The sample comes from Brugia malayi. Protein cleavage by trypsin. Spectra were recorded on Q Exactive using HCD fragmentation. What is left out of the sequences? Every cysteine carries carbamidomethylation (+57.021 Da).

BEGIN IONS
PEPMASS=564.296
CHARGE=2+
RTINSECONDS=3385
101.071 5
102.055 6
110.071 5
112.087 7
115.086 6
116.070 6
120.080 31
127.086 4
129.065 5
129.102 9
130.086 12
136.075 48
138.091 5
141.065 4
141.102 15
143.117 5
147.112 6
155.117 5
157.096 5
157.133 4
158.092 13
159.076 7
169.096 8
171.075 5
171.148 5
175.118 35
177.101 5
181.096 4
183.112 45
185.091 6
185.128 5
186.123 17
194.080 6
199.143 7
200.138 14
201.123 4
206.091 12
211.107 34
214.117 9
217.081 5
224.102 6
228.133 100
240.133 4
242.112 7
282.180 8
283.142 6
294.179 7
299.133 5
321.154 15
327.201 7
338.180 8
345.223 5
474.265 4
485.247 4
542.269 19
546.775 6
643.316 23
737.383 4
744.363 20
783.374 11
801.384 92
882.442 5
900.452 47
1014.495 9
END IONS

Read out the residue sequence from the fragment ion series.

The neutral mass of the precursor (m/z 564.296, 2+) is 1126.577 Da.

Starting from water plus a proton (19.018), the y series reads from the C-terminus:
y1 175.118: +156.100 = R
y2 338.180: +163.062 = Y
y3 485.247: +147.067 = F
y4 542.269: +57.022 = G
y5 643.316: +101.047 = T
y6 744.363: +101.047 = T
y7 801.384: +57.021 = G
y8 900.452: +99.068 = V
y9 1014.495: +114.043 = N
Mass difference, last y ion to MH+: 113.09 = L/I

b ions read from the N-terminal end; the starting point is a proton (1.007):
b2 228.133: +227.126 = a gap consistent with A + R, or L/I + N, or Q + V
b3 327.201: +99.068 = V

It matches LNVGTTGFYR, which is 1126.577 Da by calculation. These steps cannot tell L from I.

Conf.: very high
Fragment matches: 175.118 [y1+], 338.180 [y2+], 485.247 [y3+], 542.269 [y4+], 643.316 [y5+], 744.363 [y6+], 801.384 [y7+], 900.452 [y8+], 1014.495 [y9+], 228.133 [b2+], 327.201 [b3+], 158.092 [y1-NH3+], 321.154 [y2-NH3+], 783.374 [y7-H2O+], 882.442 [y8-H2O+], 211.107 [b2-NH3+], 200.138 [a2+], 129.102 [int VG-CO], 141.065 [int GT-H2O], 157.096 [int VG], 159.076 [int GT], 186.123 [int NV-CO], 214.117 [int NV], 112.087 [immonium R-NH3], 120.080 [immonium F], 136.075 [immonium Y]